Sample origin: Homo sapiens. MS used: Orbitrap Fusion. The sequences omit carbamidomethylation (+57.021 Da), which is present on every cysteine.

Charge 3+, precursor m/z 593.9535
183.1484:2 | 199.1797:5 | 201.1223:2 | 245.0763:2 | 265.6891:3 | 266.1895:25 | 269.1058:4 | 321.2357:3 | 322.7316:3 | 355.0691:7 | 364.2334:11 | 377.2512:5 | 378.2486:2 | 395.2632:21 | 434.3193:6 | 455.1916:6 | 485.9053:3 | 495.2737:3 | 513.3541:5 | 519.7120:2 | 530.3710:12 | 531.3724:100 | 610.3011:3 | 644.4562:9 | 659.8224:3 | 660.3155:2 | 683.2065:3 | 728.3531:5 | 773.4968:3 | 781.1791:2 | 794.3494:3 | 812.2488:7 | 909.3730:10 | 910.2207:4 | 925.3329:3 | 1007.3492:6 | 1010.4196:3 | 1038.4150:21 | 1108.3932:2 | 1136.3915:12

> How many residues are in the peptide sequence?
14 residues long.

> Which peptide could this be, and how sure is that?
LLHMDS[Phospho]DDEIPIR[Label:13C(6)15N(4)]K[Label:13C(6)15N(2)]
Probability: 0.99

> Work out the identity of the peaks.
  531.3724 y(4)
  266.1895 y(4)(2+)
  1038.4150 b(9)-H3PO4
  1136.3915 b(9)
  364.2334 b(3)
  909.3730 b(8)-H3PO4
  644.4562 y(5)
  1007.3492 b(8)
  434.3193 y(3)
  455.1916 b(8)-H3PO4(2+)
  199.1797 a(2)
  513.3541 y(4)-H2O
  728.3531 y(12)-H3PO4(2+)
  377.2512 int PIR[Label:13C(6)15N(4)]
  269.1058 int HM
  495.2737 b(4)
  321.2357 y(2)
  794.3494 b(7)-H3PO4
  773.4968 y(6)
  610.3011 b(5)
  322.7316 y(5)(2+)
  659.8224 y(11)-H3PO4(2+)
  519.7120 b(9)-H3PO4(2+)
  245.0763 int DE
  1108.3932 a(9)
  378.2486 y(6)-H2O(2+)
  660.3155 y(11)-H3PO4(2+)+i

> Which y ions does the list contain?
y2, y3, y4, y5 and y6.

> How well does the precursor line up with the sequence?
Compared with the calculated m/z (593.9537), the error amounts to -0.4 ppm.

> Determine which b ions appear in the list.
b3, b4, b5, b8 and b9.

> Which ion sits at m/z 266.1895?
That's y(4)(2+) at m/z 266.1895, in other words the last 4 residues (PIRK), charge 2+.